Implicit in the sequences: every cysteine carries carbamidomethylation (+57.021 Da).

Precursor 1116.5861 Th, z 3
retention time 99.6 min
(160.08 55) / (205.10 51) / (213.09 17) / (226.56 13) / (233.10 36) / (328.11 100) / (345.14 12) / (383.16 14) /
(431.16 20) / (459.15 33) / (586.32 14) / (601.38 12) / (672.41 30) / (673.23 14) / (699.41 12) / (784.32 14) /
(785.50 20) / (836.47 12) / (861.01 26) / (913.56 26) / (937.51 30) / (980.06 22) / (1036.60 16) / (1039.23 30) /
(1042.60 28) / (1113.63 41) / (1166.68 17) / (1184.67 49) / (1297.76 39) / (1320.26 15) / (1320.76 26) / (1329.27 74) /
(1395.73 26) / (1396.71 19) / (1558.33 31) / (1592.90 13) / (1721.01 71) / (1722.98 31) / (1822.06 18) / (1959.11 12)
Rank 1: MTPDDMPIDFIIHTPGGLVLAAEQIANALRK 99%
PTMs: none; Theoretical neutral mass: 3346.7418 Da; Mass error: -1.6 ppm; Explained intensity: 76%
Annotation: 205.10 a2, 213.09 internal-PD, 233.10 b2, 328.11 internal-PDD, 459.15 internal-PDDM, 586.32 internal-PIDFI, 601.38 y5, 672.41 y6, 673.23 b6-H2O, 785.50 y7, 861.01 y17²⁺, 913.56 y8, 980.06 y19²⁺, 1036.60 y20²⁺, 1039.23 y29³⁺, 1042.60 y9, 1113.63 y10, 1166.68 y22²⁺, 1184.67 y11, 1297.76 y12, 1320.26 y25-H2O²⁺, 1320.76 y25-NH3²⁺, 1329.27 y25²⁺, 1558.33 y29²⁺, 1721.01 y17, 1822.06 y18, 1959.11 y19

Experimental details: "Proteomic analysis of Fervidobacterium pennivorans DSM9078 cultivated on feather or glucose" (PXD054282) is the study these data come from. Sample species: Fervidobacterium pennivorans DSM 9078. The proteins had been digested by trypsin. Acquisition instrument: Orbitrap Exploris 480.